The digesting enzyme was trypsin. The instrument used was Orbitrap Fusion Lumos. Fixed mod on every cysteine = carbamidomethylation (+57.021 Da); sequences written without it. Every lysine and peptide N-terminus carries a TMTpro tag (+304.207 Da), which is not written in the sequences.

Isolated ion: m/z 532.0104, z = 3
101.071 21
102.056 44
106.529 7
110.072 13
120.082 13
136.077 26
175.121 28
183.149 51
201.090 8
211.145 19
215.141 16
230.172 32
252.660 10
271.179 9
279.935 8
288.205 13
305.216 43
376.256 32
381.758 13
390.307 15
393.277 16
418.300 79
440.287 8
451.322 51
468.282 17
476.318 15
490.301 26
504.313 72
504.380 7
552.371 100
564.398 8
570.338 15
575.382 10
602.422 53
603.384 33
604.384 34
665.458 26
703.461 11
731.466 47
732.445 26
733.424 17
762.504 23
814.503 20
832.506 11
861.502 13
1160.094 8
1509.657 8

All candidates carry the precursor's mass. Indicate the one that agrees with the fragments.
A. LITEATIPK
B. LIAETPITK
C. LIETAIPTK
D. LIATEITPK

B
Matches among the b and y ions: 5 for A, 9 for B, 6 for C and 7 for D.

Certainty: 0.99
Matched peaks: 451.322 y1, 552.371 y2, 665.458 y3, 762.504 y4, 381.758 y4^2+, 418.300 b1, 602.422 b3, 731.466 b4, 832.506 b5, 814.503 b5-H2O, 390.307 a1, 102.056 Imm-E, 305.216 intact tag